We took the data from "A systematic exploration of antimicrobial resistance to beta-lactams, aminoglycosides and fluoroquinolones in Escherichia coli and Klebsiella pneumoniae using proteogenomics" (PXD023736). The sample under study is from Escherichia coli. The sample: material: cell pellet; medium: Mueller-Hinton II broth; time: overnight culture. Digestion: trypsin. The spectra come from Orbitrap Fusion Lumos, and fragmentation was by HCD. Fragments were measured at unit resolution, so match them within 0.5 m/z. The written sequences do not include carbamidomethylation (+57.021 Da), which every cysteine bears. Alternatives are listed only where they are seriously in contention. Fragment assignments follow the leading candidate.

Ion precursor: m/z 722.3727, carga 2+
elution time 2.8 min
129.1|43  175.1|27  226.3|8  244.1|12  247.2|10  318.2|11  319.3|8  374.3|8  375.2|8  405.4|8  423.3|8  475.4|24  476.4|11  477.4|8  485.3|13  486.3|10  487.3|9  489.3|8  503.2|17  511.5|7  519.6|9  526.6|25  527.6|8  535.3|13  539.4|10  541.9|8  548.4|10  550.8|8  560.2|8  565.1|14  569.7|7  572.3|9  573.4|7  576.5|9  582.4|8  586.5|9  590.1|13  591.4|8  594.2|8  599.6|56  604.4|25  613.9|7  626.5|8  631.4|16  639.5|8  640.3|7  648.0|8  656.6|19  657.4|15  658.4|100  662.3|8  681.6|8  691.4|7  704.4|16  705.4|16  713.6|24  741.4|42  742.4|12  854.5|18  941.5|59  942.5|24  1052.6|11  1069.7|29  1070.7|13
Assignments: 175.1 (y1+ +R); 374.3 (y3+ +AK); 475.4 (y4+ +T); 604.4 (y5+ +E); 741.4 (y6+ +H); 854.5 (y7+ +L); 941.5 (y8+ +S); 1069.7 (y9+ +Q); 535.3 (y9++); 599.6 (y10++ +K); 247.2 (b2+ +MD); 375.2 (b3+ +K); 503.2 (b4+ +Q); 590.1 (b5+ +S); 648.0 (y11-H2O++); 485.3 (b4-H2O+); 572.3 (b5-H2O+); 1052.6 (y9-NH3+ or b9-H2O+); 713.6 (p-H2O++); 742.4 (y6+ M+1); 942.5 (y8+ M+1); 1070.7 (y9+ M+1)
Possible peptides: {"MDKQSLHETAKR": 0.99}
PTMs: none
Molecular formula: C59H102N20O20S
Monoisotopic mass: 1442.7300 Da
Precursor error: +0.6 ppm
Cleavages seen: 9 of 11
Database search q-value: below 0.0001
Protein: Uncharacterized protein YbdF (ybdF, P0AAT3)
Position in protein: 1-12
Residues the ladder does not order: M1-D2, A10-K11